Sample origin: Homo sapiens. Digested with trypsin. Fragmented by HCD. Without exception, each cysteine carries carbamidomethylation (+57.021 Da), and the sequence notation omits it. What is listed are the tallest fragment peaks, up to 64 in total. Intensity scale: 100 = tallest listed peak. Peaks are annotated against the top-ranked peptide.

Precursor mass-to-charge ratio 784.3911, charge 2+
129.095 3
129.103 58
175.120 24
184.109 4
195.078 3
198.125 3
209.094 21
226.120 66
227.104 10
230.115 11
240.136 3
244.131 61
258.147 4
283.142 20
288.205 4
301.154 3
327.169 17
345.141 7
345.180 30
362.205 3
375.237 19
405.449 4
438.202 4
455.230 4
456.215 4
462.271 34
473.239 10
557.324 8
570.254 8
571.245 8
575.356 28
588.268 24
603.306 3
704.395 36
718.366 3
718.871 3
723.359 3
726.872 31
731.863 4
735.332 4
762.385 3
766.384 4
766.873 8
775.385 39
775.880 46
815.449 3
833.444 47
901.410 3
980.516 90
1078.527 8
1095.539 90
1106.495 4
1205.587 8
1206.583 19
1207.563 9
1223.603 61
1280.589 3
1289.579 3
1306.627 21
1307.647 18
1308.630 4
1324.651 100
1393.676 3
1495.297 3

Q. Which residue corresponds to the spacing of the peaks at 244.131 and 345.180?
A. With a residue mass of 101.048, threonine (T) matches the gap of 101.049.

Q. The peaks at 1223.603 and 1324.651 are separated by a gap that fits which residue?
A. The residue mass of threonine (T) is 101.048, which matches the gap of 101.048.

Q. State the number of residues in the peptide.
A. Number of residues: 13.

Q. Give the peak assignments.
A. 1324.651 = y11; 1095.539 = y9; 980.516 = y8; 226.120 = b2-H2O; 244.131 = b2; 1223.603 = y10; 833.444 = y7; 775.880 = precursor-NH3(2+); 775.385 = precursor-H2O(2+); 704.395 = y6; 462.271 = y4; 726.872 = y12(2+); 345.180 = b3; 575.356 = y5; 588.268 = b5; 175.120 = y1; 1306.627 = y11-H2O; 375.237 = y3; 1206.583 = y10-NH3; 327.169 = b3-H2O; 230.115 = internal TQ; 227.104 = b2-NH3; 473.239 = b4; 570.254 = b5-H2O; 1205.587 = y10-H2O; 571.245 = b5-NH3; 345.141 = internal TQD; 288.205 = y2; 456.215 = b4-NH3; 735.332 = b6; 455.230 = b4-H2O; 718.871 = y12-NH3(2+) iso1; 718.366 = y12-NH3(2+); 1280.589 = b11

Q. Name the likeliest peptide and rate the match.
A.
1. N(deam)KTQDFEELSSIR [99%]

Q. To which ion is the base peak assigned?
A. The ion y11 accounts for m/z 1324.651: the last 11 residues (TQDFEELSSIR), charge 1+.

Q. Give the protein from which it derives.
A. Tribbles homolog 2 (TRIB2, Q92519), residues 19 to 31.

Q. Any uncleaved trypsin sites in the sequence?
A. The enzyme failed to cut after K2, giving a count of 1.

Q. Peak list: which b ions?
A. b2, b3, b4, b5, b6 and b11.